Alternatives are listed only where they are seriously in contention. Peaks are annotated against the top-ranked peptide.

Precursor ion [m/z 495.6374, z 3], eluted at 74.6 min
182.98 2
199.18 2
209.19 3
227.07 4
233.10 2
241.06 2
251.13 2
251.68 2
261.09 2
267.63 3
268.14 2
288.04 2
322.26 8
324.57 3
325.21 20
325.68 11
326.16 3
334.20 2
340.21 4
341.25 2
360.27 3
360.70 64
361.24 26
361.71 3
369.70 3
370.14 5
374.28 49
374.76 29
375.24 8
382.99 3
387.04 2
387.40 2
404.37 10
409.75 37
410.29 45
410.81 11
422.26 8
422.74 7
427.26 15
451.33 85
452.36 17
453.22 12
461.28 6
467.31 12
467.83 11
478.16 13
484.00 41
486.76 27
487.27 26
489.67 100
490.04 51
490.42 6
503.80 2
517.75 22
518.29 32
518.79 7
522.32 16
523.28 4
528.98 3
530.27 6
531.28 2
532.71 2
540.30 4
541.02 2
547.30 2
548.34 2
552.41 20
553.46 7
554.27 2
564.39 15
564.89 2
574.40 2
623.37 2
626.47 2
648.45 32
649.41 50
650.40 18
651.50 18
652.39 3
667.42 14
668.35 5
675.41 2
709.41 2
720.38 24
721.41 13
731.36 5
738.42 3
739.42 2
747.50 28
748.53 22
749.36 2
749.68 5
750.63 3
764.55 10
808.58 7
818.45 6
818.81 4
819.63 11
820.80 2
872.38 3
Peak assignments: 369.70 -> y4++; 374.28 -> b4++; 404.37 -> b1; 409.75 -> b5++; 451.33 -> y1; 452.36 -> y1 M+1; 467.31 -> b6++; 489.67 -> parent-H2O+++; 518.29 -> b7++; 552.41 -> y2; 553.46 -> y2 M+1; 648.45 -> b3; 667.42 -> y3; 668.35 -> y3 M+1; 738.42 -> y4; 747.50 -> b4; 818.45 -> b5
Match: (tmtpro)-VPFVADTK(tmtpro)
Posterior probability: 99%
Other candidates: none
Modifications: a TMTpro tag on the N-terminus and a TMTpro tag on K8; Elemental formula: C57[13C]14H115N11[15N]4O18; Theoretical neutral mass: 1483.8896 Da; Mass error: +0.5 ppm; Matched intensity: 36%; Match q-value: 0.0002; Source protein: Putative aminotransferase (KY5_6710c, A0A291QJI4); Location: 379-386; Protein's organism: Streptomyces formicae; Precursor neutral mass: 1483.890 Da

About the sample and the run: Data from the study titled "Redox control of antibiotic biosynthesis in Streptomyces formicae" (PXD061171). The biological source of the sample is Streptomyces formicae. Experimental condition: material: whole-cell biomass; medium: SFM agar; time: 5 days growth. enzyme=trypsin. Instrument used: Orbitrap Eclipse. Fragmentation used: CID. Low-resolution MS/MS; allow 0.5 m/z on fragment masses.